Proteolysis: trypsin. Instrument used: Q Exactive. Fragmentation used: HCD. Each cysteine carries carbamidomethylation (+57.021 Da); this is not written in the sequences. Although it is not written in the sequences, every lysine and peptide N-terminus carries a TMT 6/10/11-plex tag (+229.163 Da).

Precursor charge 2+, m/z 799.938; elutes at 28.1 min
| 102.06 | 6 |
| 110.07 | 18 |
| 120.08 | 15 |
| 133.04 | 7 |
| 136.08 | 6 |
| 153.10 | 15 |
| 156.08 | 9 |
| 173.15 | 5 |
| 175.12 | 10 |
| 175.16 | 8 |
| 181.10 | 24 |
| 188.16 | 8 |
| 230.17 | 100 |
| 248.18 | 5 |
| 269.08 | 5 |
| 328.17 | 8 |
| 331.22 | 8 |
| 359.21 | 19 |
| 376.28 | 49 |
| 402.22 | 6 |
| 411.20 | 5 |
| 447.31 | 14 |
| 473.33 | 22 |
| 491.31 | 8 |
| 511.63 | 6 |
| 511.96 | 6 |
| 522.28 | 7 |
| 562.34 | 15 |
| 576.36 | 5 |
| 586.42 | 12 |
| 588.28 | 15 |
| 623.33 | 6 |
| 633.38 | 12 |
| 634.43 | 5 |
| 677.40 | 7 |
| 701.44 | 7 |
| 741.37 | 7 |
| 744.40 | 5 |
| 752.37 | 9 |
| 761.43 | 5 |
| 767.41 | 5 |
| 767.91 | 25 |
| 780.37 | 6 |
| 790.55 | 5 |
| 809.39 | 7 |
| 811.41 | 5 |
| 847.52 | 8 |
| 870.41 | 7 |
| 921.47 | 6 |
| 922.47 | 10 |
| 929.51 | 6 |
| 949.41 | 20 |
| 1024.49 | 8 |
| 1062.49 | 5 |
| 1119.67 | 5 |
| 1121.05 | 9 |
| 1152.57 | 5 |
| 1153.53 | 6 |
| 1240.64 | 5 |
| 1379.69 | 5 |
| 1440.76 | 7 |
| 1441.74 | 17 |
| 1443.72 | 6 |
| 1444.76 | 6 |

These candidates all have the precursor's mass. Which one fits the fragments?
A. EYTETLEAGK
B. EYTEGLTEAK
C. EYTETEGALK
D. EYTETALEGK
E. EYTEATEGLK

B, that is, EYTEGLTEAK. Matches (b and y ions) = 8 for A, 12 for B, 7 for C, 8 for D and 7 for E.

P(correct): 99%
Labelled peaks:
376.28 y1
447.31 y2
576.36 y3
677.40 y4
847.52 y6
359.21 b1
522.28 b2
623.33 b3
752.37 b4
809.39 b5
922.47 b6
1152.57 b8
331.22 a1
102.06 immonium E
136.08 immonium Y
230.17 cleaved tag